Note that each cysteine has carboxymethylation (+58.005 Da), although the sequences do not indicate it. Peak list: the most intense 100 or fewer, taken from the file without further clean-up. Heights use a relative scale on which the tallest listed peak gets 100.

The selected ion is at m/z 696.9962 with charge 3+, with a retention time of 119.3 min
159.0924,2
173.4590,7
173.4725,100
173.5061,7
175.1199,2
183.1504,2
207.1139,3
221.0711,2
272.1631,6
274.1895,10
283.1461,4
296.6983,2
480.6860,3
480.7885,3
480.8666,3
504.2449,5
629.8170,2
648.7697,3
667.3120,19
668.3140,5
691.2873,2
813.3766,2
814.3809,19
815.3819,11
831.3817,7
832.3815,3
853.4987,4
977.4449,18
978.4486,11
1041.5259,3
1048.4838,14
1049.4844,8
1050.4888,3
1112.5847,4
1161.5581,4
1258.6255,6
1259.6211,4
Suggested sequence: SAILDSDEPLAYFYDDVR, confident, 99%
PTMs: none; Formula: C94H137N21O33; Matched intensity: 52%; Bond coverage: 10 of 17; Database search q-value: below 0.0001; Observed mass: 2087.967 Da; Residues whose order the peaks leave open: S1-I3, L4-E8
Peaks accounted for: 175.1199 [y1+], 274.1895 [y2+], 504.2449 [y4+], 667.3120 [y5+], 814.3809 [y6+], 977.4449 [y7+], 1048.4838 [y8+], 1161.5581 [y9+], 1258.6255 [y10+], 629.8170 [y10++], 272.1631 [b3+], 831.3817 [b8+], 1041.5259 [b10+], 813.3766 [b8-H2O+], 668.3140 [y5+ M+1], 815.3819 [y6+ M+1], 832.3815 [b8+ M+1], 978.4486 [y7+ M+1], 1049.4844 [y8+ M+1], 1050.4888 [y8+ M+2], 1259.6211 [y10+ M+1]

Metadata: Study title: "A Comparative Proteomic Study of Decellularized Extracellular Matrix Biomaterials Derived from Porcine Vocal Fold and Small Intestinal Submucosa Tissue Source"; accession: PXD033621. Taxon: Sus scrofa. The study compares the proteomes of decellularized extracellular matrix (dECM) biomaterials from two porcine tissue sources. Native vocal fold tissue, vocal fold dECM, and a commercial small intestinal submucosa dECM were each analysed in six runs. Sample details: material: vocal fold; treatment: decellularized. Cleavage enzyme: trypsin. Measured on Orbitrap Fusion.